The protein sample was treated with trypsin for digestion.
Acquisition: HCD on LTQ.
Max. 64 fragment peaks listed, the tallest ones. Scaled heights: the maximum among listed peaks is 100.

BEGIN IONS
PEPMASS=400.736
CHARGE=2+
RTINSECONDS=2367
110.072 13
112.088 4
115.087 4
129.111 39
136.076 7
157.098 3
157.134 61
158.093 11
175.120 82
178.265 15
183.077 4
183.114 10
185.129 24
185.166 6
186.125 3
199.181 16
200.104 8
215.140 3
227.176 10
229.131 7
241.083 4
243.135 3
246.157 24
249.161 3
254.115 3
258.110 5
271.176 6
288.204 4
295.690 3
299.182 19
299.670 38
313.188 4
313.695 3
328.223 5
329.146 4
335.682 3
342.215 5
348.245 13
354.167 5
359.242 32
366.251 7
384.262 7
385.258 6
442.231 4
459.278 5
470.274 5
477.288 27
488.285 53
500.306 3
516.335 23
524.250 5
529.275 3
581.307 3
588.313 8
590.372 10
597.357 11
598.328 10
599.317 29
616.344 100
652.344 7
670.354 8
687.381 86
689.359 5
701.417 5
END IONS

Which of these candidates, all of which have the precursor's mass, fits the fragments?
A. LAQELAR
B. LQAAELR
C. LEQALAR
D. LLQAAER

A = LAQELAR. Match counts for b and y ions: 9 for A, 5 for B, 6 for C and 3 for D.

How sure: very strong, 99%
Assigned peaks: 112.088 is R-NH3 immonium; 157.134 is a2; 158.093 is y1-NH3; 175.120 is y1; 185.129 is b2; 200.104 is int AQ; 215.140 is int EL-CO; 229.131 is y2-NH3; 243.135 is int EL; 246.157 is y2; 258.110 is int QE; 299.670 is y5-H2O++; 313.188 is b3; 329.146 is int AQE; 335.682 is y6-NH3++; 342.215 is y3-NH3; 359.242 is y3; 442.231 is b4; 470.274 is y4-H2O; 488.285 is y4; 598.328 is y5-H2O; 599.317 is y5-NH3; 616.344 is y5; 670.354 is y6-NH3; 687.381 is y6